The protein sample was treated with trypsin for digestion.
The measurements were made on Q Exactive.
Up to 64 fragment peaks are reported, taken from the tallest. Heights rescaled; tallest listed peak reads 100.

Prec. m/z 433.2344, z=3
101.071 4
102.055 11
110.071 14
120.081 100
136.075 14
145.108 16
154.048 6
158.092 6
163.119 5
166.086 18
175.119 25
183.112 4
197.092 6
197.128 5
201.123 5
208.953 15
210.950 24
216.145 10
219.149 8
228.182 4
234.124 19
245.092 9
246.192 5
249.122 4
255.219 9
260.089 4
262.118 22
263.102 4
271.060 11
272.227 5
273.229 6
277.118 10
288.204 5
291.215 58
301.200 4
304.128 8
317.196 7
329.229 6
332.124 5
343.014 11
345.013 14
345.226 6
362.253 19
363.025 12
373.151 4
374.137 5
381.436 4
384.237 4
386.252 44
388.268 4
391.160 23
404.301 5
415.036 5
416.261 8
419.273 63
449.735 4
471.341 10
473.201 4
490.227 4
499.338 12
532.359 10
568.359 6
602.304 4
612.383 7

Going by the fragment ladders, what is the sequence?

In neutral form, the 3+ precursor at m/z 433.2344 has a mass of 1296.681 Da.

The y ladder begins at 19.018 (water plus a proton) and is read from the C-terminus:
y1 291.215: +272.197 = K(+144.10)
y2 362.253: +71.038 = A
y3 419.273: +57.020 = G
y4 532.359: +113.086 = L/I
Gap from the last y ion to MH+: 765.33 = an unassigned stretch

With a proton (1.007) as the starting point, the b ladder from the N-terminus reads:
b2 262.118: +261.111 = tentatively F + N, order unknown
b3 391.160: +129.042 = E
b4 490.227: +99.067 = V

Between the cleavages of b 490.227 and y 532.359, by the precursor mass: 276.11 = tentatively E + F, order unknown

Combined: (261.111 Da)EV(276.11 Da)LGAK(+144.10). These steps give only the mass of each gap. Mass does not tell L from I, so L stands for either.

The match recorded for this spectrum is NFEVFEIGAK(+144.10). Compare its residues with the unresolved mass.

261.111 Da is NF, whose residues add up to 261.111.
276.11 Da is FE, whose residues add up to 276.111.
Peptide mass: 1296.684 Da (calculated).

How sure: firm, 99%
Assignments: immonium E = 102.055; immonium F = 120.081; cleaved tag = 145.108; a2 = 234.124; b2-NH3 = 245.092; internal-FE-CO = 249.122; b2 = 262.118; internal-FE = 277.118; y1 = 291.215; y2-NH3 = 345.226; y2 = 362.253; b3-H2O = 373.151; b3-NH3 = 374.137; b3 = 391.160; y3 = 419.273; b4-NH3 = 473.201; b4 = 490.227; y4 = 532.359